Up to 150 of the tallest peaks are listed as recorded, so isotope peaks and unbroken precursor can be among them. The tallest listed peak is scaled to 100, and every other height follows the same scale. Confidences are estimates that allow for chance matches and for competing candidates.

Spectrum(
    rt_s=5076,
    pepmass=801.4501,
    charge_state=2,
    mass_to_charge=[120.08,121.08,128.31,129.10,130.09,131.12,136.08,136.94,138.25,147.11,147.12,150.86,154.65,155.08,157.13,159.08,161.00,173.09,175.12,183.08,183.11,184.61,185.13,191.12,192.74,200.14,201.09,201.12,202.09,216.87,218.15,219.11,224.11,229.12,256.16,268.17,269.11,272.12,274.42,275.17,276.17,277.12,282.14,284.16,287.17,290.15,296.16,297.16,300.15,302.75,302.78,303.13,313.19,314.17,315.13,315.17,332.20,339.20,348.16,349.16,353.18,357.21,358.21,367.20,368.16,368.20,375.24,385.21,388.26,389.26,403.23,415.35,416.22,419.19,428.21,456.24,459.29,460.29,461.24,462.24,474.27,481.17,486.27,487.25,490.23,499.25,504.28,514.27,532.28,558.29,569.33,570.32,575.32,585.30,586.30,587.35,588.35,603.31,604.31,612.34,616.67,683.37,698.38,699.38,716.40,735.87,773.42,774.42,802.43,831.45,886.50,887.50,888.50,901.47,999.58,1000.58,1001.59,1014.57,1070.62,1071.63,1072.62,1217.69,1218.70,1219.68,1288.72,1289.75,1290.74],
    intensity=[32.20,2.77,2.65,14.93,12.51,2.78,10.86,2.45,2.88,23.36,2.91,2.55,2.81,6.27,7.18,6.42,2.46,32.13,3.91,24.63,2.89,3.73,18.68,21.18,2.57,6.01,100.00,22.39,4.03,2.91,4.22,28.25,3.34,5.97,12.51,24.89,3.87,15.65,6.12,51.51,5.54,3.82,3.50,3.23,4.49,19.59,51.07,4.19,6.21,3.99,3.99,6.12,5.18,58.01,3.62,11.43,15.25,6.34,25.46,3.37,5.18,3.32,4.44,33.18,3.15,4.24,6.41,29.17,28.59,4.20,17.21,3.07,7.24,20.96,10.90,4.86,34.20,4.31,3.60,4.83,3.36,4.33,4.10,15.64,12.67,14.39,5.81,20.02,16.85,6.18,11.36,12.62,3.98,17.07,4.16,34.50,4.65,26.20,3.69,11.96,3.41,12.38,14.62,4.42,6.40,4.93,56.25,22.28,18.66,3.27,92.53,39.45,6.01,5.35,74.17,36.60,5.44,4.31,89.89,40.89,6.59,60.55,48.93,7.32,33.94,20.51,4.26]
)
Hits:
- EALAFAILE[+57.0215]QALGAK (75%)
Precursor neutral mass: 1600.886 Da
Annotated peaks: y(1) +K (147.11); y(2) +A (218.15); y(3) +G (275.17); y(4) +L (388.26); y(5) +A (459.29); y(6) +Q (587.35); y(7) +E[+57.0215] (773.42); y(8) +L (886.50); y(9) +I (999.58); y(10) +A (1070.62); y(11) +F (1217.69); y(12) +A (1288.72); b(2) +EA (201.09); b(3) +L (314.17); b(4) +A (385.21); b(5) +F (532.28); b(6) +A (603.31); b(7) +I (716.40); y(1)-18 (129.10); y(1)-17 (130.09); y(2)-18 (200.14); y(2)-17 (201.12); y(6)-17 (570.32); b(2)-18 (183.08); b(3)-18 (296.16); b(4)-18 (367.20); b(5)-18 (514.27); b(6)-18 (585.30); b(7)-18 (698.38); a(2) (173.09); a(4) (357.21); a(5) (504.28); a(6) (575.32); int(AL-28) (157.13); int(AL) (185.13); int(AF-28) (191.12); int(AF) (219.11); int(ALA) (256.16); int(LE[+57.0215]-18) (282.14); int(AFA) (290.15); int(LE[+57.0215]) (300.15); int(QAL) (313.19); int(E[+57.0215]Q) (315.13); int(LAF) (332.20); int(ALAF) (403.23); int(LE[+57.0215]Q) (428.21); int(LE[+57.0215]QA) (499.25); Imm-F (120.08); Imm-F 13C (121.08); b(2) 13C (202.09); y(3) 13C (276.17); b(3)-18 13C (297.16); b(3) 13C (315.17); b(4)-18 13C (368.20); y(4) 13C (389.26); y(5) 13C (460.29); y(6) 13C (588.35); b(7)-18 13C (699.38); y(7) 13C (774.42); y(8) 13C (887.50); y(9) 13C (1000.58); y(9) 13C2 (1001.59); y(10) 13C (1071.63)

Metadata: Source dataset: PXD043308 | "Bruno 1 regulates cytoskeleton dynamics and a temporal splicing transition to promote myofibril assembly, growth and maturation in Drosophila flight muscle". Species: Drosophila melanogaster. Experimental condition: material: flight muscle. For digestion, trypsin was used. Spectra from Q Exactive HF, fragmentation method HCD.